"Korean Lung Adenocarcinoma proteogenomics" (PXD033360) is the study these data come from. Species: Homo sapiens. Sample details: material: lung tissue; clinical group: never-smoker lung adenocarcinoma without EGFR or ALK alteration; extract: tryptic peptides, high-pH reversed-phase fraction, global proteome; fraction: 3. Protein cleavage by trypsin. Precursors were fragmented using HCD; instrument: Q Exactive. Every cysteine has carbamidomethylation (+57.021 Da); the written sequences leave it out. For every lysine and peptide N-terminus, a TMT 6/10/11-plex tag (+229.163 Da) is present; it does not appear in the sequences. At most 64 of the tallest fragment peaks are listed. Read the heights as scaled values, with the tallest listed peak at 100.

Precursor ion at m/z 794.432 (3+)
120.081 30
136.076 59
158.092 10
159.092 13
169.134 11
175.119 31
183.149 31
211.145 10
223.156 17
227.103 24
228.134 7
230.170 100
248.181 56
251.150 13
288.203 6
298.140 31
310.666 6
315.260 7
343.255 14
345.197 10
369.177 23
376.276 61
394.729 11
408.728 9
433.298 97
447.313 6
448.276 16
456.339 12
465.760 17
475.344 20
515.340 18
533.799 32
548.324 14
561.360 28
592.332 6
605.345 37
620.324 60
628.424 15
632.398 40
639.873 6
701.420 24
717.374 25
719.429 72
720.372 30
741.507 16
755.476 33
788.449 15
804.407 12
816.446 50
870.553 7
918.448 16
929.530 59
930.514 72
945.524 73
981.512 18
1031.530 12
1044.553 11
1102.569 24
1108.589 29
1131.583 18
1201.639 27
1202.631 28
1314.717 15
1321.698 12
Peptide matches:
* DFQPVLHLVALNSPLSGGMR selected as M+1 [0.85]
Mods: only the fixed ones
Theoretical neutral mass: 2379.2936 Da
Bonds covered: 13 of 19
Protein: Collagen alpha-1(XVIII) chain (COL18A1, P39060)
Neutral mass: 2380.274 Da (M+1 peak)
Explained peaks: 120.081: immonium F, 158.092: y1-NH3+, 175.119: y1+, 230.170: tag ion, 310.666: y6++, 345.197: b1+, 533.799: b7++, 592.332: a3+, 620.324: b3+, 639.873: b9++, 717.374: b4+, 788.449: a5+, 804.407: y8+, 816.446: b5+, 918.448: y9+, 929.530: b6+, 1031.530: y10+, 1102.569: y11+, 1201.639: y12+, 1314.717: y13+